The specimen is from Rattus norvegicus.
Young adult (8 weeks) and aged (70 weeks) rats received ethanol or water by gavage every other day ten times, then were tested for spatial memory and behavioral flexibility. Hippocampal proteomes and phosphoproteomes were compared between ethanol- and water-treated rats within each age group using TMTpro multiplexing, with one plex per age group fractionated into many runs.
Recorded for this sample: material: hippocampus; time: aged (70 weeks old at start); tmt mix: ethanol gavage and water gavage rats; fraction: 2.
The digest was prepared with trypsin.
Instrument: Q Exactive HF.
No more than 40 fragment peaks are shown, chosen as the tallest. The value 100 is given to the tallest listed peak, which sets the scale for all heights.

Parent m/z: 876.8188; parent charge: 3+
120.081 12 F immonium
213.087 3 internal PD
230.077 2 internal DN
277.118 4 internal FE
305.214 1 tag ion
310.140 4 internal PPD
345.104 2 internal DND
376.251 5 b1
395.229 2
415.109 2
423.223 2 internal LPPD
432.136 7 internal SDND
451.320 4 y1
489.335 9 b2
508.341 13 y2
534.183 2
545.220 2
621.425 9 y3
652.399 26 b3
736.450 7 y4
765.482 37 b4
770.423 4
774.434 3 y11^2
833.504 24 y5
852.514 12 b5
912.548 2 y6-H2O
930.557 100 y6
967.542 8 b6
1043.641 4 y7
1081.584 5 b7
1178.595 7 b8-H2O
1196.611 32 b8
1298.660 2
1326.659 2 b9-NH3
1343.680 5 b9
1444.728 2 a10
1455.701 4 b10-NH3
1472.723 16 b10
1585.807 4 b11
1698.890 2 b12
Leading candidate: [TMTpro]-ALYLSDNDFEILPPDIGK[TMTpro]
Confidence: 99%
Formula: C109[13C]14H192N22[15N]4O36
Precursor mass error: +0.1 ppm
Explained intensity: 97%
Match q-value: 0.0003
Observed mass: 2627.435 Da
Residues the ladder does not order: none